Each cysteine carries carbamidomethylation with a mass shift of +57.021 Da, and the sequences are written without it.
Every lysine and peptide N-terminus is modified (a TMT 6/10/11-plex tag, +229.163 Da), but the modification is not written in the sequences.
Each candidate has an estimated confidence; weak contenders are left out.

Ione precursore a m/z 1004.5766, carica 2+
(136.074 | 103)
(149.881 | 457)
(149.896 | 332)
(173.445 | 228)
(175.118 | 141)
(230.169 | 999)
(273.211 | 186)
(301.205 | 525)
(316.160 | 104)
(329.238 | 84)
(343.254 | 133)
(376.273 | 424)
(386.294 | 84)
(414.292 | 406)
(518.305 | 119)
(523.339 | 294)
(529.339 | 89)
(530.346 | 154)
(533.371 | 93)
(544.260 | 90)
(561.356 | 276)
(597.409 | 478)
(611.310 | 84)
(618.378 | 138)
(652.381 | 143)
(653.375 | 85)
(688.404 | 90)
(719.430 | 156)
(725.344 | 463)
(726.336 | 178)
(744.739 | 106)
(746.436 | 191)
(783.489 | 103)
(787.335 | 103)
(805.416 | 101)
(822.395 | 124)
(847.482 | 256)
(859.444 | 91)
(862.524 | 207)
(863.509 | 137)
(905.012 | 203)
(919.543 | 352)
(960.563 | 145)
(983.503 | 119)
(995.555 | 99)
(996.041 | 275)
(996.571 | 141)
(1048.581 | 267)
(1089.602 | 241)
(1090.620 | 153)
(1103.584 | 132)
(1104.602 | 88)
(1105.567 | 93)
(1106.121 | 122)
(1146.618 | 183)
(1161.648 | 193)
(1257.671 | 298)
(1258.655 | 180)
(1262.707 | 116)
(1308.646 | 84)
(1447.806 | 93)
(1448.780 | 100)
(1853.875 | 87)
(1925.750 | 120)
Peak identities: 376.273 [y1], 523.339 [y2], 652.381 [y3], 862.524 [y5], 919.543 [y6], 1048.581 [y7], 1161.648 [y8], 1262.707 [y9], 1447.806 [y11], 301.205 [b1], 414.292 [b2], 561.356 [b3], 618.378 [b4], 746.436 [b5], 847.482 [b6], 960.563 [b7], 1089.602 [b8], 1146.618 [b9], 273.211 [a1], 386.294 [a2], 533.371 [a3], 995.555 [prec-18^2], 230.169 [whole tag]
Peptide matches: {"ALFGQTIEGPLEFK": "99%"}
PTMs: only the fixed ones; Elemental formula: C89[13C]8H152N18[15N]2O25; Theoretical neutral mass: 2007.1447 Da; Error: -3.0 ppm; Share of listed intensity explained: 48%; Bond coverage: 12 of 13; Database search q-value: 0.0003; Residues whose order the peaks leave open: P10-L11

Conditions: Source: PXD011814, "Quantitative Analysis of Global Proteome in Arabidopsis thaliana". The material is from Arabidopsis thaliana. Sample details: material: seedling. Digest: trypsin. MS2 spectra: HCD, acquired on Q Exactive.